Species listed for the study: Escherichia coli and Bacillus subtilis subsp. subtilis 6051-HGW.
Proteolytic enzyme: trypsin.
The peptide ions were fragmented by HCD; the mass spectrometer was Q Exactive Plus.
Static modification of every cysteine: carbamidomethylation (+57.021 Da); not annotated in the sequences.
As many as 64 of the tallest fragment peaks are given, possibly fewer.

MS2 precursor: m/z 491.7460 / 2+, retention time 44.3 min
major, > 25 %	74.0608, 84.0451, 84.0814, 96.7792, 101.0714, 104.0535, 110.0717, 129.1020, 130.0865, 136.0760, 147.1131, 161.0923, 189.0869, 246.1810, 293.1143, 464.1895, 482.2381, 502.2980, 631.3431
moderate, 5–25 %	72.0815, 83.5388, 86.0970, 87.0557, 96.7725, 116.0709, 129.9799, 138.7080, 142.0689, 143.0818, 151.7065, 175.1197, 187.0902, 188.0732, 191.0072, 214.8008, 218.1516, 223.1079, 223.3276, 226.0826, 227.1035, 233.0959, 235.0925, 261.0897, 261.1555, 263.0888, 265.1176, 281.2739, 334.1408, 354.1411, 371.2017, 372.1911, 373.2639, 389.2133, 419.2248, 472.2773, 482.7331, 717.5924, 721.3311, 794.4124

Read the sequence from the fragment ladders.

Precursor m/z 491.7460, charge 2+, neutral mass 981.477 Da.

From a start of water plus a proton (19.018), the y ions read from the C-terminal end:
y1 147.1131: +128.0953 = K
y2 261.1555: +114.0424 = N
y3 389.2133: +128.0578 = Q
y4 502.2980: +113.0847 = L/I
y5 631.3431: +129.0451 = E
y6 794.4124: +163.0693 = Y
Difference between MH+ and the last y ion: 188.07 = a gap (could be G + M, or S + T, in either order)

Reading, N- to C-terminus: [188.07]YELQNK (unresolved stretches are given as masses). I and L are not distinguished.

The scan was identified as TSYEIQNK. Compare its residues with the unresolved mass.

188.07 Da is TS, whose residues add up to 188.080.
Total: 981.477 Da calculated, 981.477 Da from the precursor.

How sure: 0.99
Annotation: a2 (161.0923) | imm. Y (136.0760) | b2 (189.0869) | y1-H2O (129.1020) | y4 (502.2980) | y1 (147.1131) | imm. K-NH3 (84.0814) | a1 (74.0608) | y1-NH3 (130.0865) | imm. E-H2O (84.0451) | y5 (631.3431) | imm. Q (101.0714) | y3-NH3 (372.1911) | imm. N (87.0557) | b3-H2O (334.1408) | y2 (261.1555) | y3 (389.2133) | y6 (794.4124) | y3-H2O (371.2017) | precursor-H2O++ (482.7331) | imm. L/I (86.0970)